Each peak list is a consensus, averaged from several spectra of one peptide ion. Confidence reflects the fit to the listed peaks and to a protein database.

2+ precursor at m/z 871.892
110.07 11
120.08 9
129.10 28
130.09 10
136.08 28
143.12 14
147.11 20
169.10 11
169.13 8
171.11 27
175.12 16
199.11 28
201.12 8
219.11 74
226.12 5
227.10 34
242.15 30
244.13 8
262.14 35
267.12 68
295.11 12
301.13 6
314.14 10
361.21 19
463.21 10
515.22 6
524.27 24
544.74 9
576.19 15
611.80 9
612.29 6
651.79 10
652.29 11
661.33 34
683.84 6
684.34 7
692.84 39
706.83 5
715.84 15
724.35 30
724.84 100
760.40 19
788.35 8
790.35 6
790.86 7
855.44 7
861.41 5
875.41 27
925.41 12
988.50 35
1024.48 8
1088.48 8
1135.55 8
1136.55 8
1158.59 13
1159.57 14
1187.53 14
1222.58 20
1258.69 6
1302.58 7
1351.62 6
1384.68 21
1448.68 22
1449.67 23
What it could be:
1. YMPESM(+15.99)DIVHYVDK (0.99)
Modified residues: oxidation on M6; Formula: C77H115N17O25S2; Calculated mass: 1741.7691 Da; Source protein: Glutaredoxin 2 (grxB, P0AC59); Organism: Escherichia coli; Order taken from the database: D7-I8
Ion assignments:
147.11	y(1)
262.14	y(2)
361.21	y(3)
524.27	y(4)
661.33	y(5)
760.40	y(6)
988.50	y(8)
1135.55	y(9)
1222.58	y(10)
611.80	y(10)++
1351.62	y(11)
1448.68	y(12)
724.84	y(12)++
790.35	y(13)++
295.11	b(2)
129.10	y(1)-H2O
130.09	y(1)-NH3
244.13	y(2)-H2O
1158.59	y(10)-CH4SO
1384.68	y(12)-CH4SO
692.84	y(12)-CH4SO++
715.84	y(12)-H2O++
267.12	a(2)
199.11	int PE-CO
227.10	int PE
301.13	int HY
314.14	int PES
515.22	int HYVD
576.19	int PESM(+15.99)D
110.07	immonium H
136.08	immonium Y
612.29	y(10)++ isotope
790.86	y(13)++ isotope
1136.55	y(9) isotope
1159.57	y(10)-CH4SO isotope
1449.67	y(12) isotope

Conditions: The sample originates from Escherichia coli. Fragmentation technique: HCD.